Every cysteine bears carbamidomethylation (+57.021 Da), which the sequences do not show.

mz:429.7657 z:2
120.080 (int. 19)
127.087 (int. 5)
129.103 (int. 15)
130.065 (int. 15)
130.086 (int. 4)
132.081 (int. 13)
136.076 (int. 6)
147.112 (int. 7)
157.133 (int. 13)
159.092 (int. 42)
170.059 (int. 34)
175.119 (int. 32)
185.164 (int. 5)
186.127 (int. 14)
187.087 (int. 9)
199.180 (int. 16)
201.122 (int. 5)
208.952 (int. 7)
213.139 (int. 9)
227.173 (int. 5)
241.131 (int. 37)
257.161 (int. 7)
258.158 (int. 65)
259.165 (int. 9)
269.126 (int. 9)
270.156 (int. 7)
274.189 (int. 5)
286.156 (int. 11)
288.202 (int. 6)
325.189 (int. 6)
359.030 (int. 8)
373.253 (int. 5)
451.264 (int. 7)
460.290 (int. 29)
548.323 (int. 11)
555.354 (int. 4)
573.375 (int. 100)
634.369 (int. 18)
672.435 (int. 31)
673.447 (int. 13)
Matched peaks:
175.12 y1
274.19 y2
373.25 y3
460.29 y4
573.38 y5
672.44 y6
286.16 b2
257.16 y2-NH3
258.16 a2
201.12 internal-LS
159.09 immonium W
ID: WVLSVVR - high
Error: +5.3 ppm
Matched intensity: 50%
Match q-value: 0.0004

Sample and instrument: The sample was obtained from Arabidopsis thaliana. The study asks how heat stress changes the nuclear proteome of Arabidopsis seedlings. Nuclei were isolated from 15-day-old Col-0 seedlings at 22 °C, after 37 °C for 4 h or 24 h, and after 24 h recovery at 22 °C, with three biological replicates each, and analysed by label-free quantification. Digestion enzyme: trypsin. Acquisition instrument: Q Exactive Plus.